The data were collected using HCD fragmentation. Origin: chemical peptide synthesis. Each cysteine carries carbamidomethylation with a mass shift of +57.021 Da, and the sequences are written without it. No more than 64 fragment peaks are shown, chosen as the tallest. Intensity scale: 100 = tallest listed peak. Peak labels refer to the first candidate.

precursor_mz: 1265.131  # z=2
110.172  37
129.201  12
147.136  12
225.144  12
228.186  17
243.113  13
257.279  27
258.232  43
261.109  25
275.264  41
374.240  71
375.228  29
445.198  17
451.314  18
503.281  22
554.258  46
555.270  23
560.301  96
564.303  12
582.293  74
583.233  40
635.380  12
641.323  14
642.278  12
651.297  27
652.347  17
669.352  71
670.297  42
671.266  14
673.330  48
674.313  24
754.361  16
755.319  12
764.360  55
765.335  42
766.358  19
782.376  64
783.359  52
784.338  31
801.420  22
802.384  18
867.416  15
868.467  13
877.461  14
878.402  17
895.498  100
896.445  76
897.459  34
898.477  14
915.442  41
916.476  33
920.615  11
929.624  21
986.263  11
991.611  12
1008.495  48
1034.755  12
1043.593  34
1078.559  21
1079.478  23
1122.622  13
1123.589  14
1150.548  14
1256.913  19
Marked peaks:
y3	374.240
y4	503.281
y5	560.301
b6-H2O	651.297
b7	782.376
b8-H2O	877.461
y8-NH3	898.477
y9	1078.559
Proposed peptide: MELAHSLLLNEEAYNQLGEVQK
Confidence in the match: 60%
Other possibilities: anything else (confidence 40%)